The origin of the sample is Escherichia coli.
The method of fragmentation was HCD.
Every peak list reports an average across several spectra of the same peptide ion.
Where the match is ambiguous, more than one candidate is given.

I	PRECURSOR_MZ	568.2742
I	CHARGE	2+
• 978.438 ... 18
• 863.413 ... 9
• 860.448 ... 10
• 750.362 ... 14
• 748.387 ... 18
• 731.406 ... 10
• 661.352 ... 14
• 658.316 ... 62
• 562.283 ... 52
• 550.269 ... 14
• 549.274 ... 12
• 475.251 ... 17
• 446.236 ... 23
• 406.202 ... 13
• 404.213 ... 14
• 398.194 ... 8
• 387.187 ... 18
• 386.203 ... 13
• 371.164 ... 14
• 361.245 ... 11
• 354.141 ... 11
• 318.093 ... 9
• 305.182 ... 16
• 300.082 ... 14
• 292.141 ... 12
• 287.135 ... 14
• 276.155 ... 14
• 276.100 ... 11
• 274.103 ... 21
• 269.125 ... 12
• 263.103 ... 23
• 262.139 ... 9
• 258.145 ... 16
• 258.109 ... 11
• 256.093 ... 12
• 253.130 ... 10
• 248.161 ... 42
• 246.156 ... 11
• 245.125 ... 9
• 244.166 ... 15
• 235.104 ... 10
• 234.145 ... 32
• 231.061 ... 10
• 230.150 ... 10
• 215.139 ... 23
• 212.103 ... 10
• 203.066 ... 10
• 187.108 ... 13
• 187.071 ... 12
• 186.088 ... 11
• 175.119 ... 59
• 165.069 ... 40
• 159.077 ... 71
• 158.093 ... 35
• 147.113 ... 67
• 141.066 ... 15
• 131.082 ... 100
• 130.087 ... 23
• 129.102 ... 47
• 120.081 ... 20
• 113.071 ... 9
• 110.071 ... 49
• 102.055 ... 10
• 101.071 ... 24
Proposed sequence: M[+15.9949]QENQQITK
Confidence: probable
Runners-up: none
PTMs: oxidation on M1; Elemental formula: C45H78N14O18S; Explained intensity: 20%; Backbone bonds with an ion: 5 of 8; Protein: tRNA-cytidine(32) 2-sulfurtransferase (ttcA, P76055); Location: 1-9; Taxon: Escherichia coli; Order not shown by the fragments: M1-Q2, N4-Q6
Annotated peaks: 147.113 is y1+; 129.102 is y1-H2O+; 248.161 is y2+; 101.071 is immonium Q; 130.087 is y1-NH3+; 361.245 is y3+; 276.100 is b2+; 731.406 is y6+; 860.448 is y7+; 230.150 is y2-H2O+; 212.103 is b2-CH4SO+; 102.055 is immonium E